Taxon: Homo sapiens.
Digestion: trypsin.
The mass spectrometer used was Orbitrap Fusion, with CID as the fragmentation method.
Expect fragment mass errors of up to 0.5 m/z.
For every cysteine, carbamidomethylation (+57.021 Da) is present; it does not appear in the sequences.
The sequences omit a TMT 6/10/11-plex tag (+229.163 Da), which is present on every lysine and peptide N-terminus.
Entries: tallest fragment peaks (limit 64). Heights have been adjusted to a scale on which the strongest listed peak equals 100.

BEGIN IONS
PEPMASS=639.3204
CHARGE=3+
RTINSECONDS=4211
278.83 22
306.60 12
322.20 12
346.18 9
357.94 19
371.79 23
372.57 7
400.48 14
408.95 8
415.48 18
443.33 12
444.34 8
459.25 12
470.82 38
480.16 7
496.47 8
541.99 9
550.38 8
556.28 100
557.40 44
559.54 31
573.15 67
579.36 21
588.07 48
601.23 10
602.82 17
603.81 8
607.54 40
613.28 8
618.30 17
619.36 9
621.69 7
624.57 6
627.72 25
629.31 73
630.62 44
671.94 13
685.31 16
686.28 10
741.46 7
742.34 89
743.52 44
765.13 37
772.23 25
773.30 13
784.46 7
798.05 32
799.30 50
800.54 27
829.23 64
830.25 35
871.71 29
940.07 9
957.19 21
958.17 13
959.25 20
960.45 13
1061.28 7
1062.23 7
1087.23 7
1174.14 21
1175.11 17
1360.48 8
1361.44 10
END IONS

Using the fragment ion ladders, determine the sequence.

The 3+ precursor ion, m/z 639.3204, has neutral mass 1914.939 Da.

Reading from the C-terminal end, the y series starts at water plus a proton (19.018):
y2 322.20: +303.18 = perhaps F + R, or M(+15.99) + R (order unknown)
y3 459.25: +137.05 = H
y4 556.28: +97.03 = P
y5 685.31: +129.03 = E
y6 772.23: +86.92 = S
y7 829.23: +57.00 = G
y8 957.19: +127.96 = Q
The last y ion falls 958.76 short of MH+, which corresponds to residues not identified by this step

Starting from a proton (1.007), the b series reads from the N-terminus:
b2 443.33: +442.32 = perhaps G + R, or N + V, after taking off the terminal +229.16 (order unknown)
b3 629.31: +185.98 = W
b4 742.34: +113.03 = L/I
b5 799.30: +56.96 = G
b6 959.25: +159.95 = C(+57.02)
b7 1087.23: +127.98 = Q
b? 1360.48: +273.25 = perhaps C(+57.02) + L/I, or S + W (order unknown)

That gives [gap 442.32]WLGCQGSEPH[gap 303.18]; these steps do not settle the rest. Read L as L or I.

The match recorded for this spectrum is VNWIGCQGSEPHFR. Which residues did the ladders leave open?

- (+229.16)-VN: calculated 442.274, observed 442.32
- FR: calculated 303.170, observed 303.18
Its calculated mass is 1914.936 Da, and the precursor gives 1914.939.

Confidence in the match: 99%
Fragment matches:
- 278.83: y4++
- 322.20: y2+
- 371.79: b4++
- 415.48: y7++
- 443.33: b2+
- 459.25: y3+
- 480.16: b6++
- 556.28: y4+
- 557.40: y4+ iso1
- 559.54: y9++
- 573.15: b8++
- 588.07: y10++
- 601.23: a3+
- 629.31: b3+
- 671.94: b10-H2O++
- 685.31: y5+
- 742.34: b4+
- 743.52: b4+ iso1
- 772.23: y6+
- 773.30: y6+ iso1
- 798.05: b12++
- 799.30: b5+
- 829.23: y7+
- 830.25: y7+ iso1
- 871.71: b13++
- 957.19: y8+
- 958.17: y8+ iso1
- 959.25: b6+
- 1087.23: b7+
- 1360.48: b10+